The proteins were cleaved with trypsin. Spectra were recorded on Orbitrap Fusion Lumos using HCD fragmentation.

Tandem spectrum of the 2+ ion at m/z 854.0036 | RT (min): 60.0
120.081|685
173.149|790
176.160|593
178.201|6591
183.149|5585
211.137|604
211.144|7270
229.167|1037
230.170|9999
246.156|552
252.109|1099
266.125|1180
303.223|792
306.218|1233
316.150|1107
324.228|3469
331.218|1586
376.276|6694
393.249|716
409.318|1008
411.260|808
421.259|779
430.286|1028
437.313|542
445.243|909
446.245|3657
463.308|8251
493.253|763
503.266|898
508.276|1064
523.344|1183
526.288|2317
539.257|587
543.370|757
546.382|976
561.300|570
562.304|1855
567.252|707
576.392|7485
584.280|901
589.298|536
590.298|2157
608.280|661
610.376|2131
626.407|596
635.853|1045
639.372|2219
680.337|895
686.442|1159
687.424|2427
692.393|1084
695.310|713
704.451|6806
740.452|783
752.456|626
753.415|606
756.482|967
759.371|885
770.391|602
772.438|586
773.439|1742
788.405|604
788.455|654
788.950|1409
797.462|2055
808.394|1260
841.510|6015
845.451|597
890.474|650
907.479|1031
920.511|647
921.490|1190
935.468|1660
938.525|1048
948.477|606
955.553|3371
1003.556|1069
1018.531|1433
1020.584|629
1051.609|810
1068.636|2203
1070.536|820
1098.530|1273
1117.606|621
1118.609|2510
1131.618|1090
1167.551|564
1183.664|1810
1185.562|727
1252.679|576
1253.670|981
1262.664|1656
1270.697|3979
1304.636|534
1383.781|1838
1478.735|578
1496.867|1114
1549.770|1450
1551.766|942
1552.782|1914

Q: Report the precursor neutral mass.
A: Result 1705.993 Da; calc: (m/z − 1.00728) × 2.

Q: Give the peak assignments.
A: a(2) at 183.149, b(2) at 211.144, tag ion at 230.170, internal NH at 252.109, internal HQ at 266.125, b(3)-H2O at 306.218, internal LSD at 316.150, b(3) at 324.228, y(1) at 376.276, a(4) at 409.318, internal PLLS at 411.260, b(4) at 437.313, y(2) at 463.308, internal LNHQ at 493.253, internal PLLSD at 526.288, y(3) at 576.392, y(9)(2+) at 635.853, b(6) at 639.372, y(4)-H2O at 686.442, y(4)-NH3 at 687.424, y(10)(2+) at 692.393, y(4) at 704.451, b(7) at 752.456, y(12)-H2O(2+) at 788.455, y(12)-NH3(2+) at 788.950, y(12)(2+) at 797.462, y(5) at 841.510, y(6)-NH3 at 938.525, y(6) at 955.553, b(9) at 1003.556, y(7)-NH3 at 1051.609, y(7) at 1068.636, b(10) at 1131.618, y(8) at 1183.664, y(9)-H2O at 1252.679, y(9)-NH3 at 1253.670, y(9) at 1270.697, y(10) at 1383.781, y(11) at 1496.867

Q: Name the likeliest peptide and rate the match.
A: IPLLSDLNHQISK(+229.16)
Estimated probability: 99%
Other candidates: -

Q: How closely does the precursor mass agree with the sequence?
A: Calculated m/z 854.0038 implies an error of -0.2 ppm.

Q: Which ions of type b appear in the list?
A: b2, b3, b4, b6, b7, b9 and b10.

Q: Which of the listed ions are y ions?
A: y1, y2, y3, y4, y5, y6, y7, y8, y9, y10, y11 and y12.